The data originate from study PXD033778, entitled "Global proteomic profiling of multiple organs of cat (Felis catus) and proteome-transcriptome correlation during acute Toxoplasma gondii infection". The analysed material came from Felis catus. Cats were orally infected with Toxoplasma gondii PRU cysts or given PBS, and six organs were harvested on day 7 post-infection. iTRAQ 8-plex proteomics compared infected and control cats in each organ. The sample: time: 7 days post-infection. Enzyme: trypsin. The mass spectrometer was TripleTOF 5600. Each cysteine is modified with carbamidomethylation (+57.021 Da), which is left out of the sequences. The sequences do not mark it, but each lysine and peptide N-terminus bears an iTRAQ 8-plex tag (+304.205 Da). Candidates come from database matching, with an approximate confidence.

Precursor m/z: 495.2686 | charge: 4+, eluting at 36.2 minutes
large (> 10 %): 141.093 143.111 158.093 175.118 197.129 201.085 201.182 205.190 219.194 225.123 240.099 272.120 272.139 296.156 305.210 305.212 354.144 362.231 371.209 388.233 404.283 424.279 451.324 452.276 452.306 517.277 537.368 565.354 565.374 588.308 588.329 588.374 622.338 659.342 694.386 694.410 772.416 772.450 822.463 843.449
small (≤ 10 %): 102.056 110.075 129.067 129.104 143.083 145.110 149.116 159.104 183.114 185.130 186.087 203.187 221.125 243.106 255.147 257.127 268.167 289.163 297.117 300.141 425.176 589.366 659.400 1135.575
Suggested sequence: FLEQQNAALAAEVNR
Probability: 0.99
Modified residues: only the fixed ones
Formula: C79[13C]7H140N25[15N]O27
Precursor error: -6.7 ppm
Explained intensity: 47%
Bonds covered: 11 of 14
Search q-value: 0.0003
Protein: Desmin (DES, A0ABI7XZW9)
Position in protein: 172-186
Organism: Felis catus
Precursor neutral mass: 1977.045 Da
Interpreted peaks: y1+ (175.118); y2+ (289.163); y3+ (388.233); y4+ (517.277); y5+ (588.308); y6+ (659.342); y7+ (772.416); b1+ (452.276); b2+ (565.374); b3+ (694.410); b4+ (822.463); y1-NH3+ (158.093); y2-NH3+ (272.139); y3-NH3+ (371.209); a1+ (424.279); a2+ (537.368); internal AA (143.083); internal NA (186.087); internal AE (201.085); internal QN (243.106); tag ion (305.212)